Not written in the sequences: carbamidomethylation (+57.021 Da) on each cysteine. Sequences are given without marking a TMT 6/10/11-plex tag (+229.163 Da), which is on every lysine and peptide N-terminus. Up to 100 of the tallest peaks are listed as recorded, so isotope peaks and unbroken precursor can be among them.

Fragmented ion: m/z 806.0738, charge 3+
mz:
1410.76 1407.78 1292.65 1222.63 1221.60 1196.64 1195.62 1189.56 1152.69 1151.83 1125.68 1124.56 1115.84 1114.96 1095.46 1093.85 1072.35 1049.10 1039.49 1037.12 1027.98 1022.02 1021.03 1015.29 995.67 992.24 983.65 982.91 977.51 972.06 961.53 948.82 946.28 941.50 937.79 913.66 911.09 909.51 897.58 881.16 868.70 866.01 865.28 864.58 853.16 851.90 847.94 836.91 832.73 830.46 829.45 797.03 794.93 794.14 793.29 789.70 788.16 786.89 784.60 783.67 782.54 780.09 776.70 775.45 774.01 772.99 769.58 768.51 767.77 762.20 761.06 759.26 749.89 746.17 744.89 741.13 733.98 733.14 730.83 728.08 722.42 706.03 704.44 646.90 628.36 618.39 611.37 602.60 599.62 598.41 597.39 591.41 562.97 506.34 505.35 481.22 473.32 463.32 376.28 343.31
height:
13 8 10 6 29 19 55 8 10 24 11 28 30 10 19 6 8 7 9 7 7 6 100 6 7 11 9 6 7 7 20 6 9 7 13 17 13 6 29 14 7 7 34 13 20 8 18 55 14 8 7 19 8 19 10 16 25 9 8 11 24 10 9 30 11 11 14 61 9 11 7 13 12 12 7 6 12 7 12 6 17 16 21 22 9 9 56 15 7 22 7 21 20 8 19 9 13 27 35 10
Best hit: DSPVFWYAPECLMQSK
Assignment confidence: 99%
Lower-ranked matches: none
Mods: only the fixed ones
Error: -0.5 ppm
Cleavages seen: 9 of 15
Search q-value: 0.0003
From protein: Tyrosine-protein kinase JAK1 (JAK1, P23458)
Protein's organism: Homo sapiens
Observed mass: 2415.200 Da
Peak annotations: 376.28 [y1] | 463.32 [y2] | 562.97 [y7 2+ or b7 2+] | 591.41 [y3] | 598.41 [b8 2+] | 611.37 [y8 2+] | 628.36 [b4] | 646.90 [y9 2+ or b9 2+] | 704.44 [y4-H2O] | 722.42 [y4] | 775.45 [b5] | 782.54 [b11-H2O 2+] | 847.94 [b12 2+] | 913.66 [b13 2+] | 961.53 [b6] | 995.67 [y6] | 1021.03 [b15 2+] | 1124.56 [y7 or b7] | 1195.62 [b8] | 1196.64 [b8 13C] | 1221.60 [y8] | 1222.63 [y8 13C] | 1292.65 [y9 or b9]

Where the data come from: Sample: Homo sapiens. Digest: trypsin. The peptide ions were fragmented by CID; the mass spectrometer was Orbitrap Fusion Lumos. Expect fragment mass errors of up to 0.5 m/z.